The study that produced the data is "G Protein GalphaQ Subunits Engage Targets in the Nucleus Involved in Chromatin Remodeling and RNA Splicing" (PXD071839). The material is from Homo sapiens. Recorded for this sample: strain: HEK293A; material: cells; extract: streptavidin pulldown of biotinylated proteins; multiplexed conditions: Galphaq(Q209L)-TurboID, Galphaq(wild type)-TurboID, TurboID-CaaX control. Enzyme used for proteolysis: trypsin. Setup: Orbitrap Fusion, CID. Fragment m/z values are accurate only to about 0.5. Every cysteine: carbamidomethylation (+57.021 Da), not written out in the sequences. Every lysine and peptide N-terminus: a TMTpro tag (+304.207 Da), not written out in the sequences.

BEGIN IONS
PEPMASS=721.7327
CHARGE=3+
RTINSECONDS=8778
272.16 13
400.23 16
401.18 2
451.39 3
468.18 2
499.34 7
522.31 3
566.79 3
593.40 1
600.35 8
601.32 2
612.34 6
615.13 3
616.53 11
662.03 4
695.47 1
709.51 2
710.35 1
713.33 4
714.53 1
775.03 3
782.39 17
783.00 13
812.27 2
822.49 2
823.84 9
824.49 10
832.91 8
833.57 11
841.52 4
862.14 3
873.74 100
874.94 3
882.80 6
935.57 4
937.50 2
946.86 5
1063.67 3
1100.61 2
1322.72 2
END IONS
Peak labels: y2 +PR at 272.16, y3 +Q at 400.23, y4 +V at 499.34, y5 +T at 600.35, y6 +L at 713.33, y7 +Q at 841.52, y9 +CV at 1100.61, b4 at 709.51, b5 +L at 822.49, b6 +L at 935.57, b7 +Q at 1063.67, b8^2 +C at 612.34, b9 +V at 1322.72, b9^2 at 662.03, b11^2 +QL at 782.39, b12^2 +T at 832.91, b12-H2O^2 at 823.84, b13-H2O^2 at 873.74, y3+i at 401.18, y5+i at 601.32, b4+i at 710.35, y6+i at 714.53
Leading candidate: FAADLLQCVQLTVQPR, probability 0.99
PTMs: only the fixed ones | Molecular formula: C90[13C]7H160N24[15N]2O27S | Precursor mass error: -3.7 ppm | Share of listed intensity explained: 72% | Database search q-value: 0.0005 | Protein's organism: Homo sapiens | Observed mass: 2162.176 Da